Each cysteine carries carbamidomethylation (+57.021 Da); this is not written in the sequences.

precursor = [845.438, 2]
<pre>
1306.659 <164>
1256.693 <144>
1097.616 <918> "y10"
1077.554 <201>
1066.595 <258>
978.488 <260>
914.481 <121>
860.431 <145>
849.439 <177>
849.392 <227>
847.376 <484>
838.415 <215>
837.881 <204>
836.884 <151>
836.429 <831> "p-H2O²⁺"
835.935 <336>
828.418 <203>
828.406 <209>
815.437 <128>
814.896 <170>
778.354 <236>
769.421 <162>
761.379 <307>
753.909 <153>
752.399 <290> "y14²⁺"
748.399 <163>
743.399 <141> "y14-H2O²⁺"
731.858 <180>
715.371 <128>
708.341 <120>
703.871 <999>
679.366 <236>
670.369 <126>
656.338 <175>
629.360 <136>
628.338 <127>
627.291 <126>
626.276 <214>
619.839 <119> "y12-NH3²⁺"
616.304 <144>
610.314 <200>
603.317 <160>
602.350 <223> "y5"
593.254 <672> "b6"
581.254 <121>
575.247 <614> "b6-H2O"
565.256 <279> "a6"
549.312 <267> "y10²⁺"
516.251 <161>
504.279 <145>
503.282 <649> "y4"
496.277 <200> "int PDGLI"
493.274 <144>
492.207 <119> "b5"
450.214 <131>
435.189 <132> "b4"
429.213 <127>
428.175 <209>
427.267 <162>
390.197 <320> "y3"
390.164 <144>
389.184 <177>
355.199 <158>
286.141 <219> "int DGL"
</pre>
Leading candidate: AN[Deamidated]FTGTPDGLIVIENK
Certainty: 0.80
Lower-ranked matches: something unlisted - 0.20
Measured neutral mass: 1688.861 Da

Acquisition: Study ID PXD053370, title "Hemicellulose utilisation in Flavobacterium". Source species: Flavobacterium sp. F52. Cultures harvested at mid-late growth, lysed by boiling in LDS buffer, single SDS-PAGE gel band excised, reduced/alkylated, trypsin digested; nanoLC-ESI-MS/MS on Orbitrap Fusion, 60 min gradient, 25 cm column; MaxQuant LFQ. Recorded for this sample: strain: DSM2064 (UW101); material: whole cells; medium: minimal A medium with xyloglucan. Digest: trypsin. MS used: Orbitrap Fusion.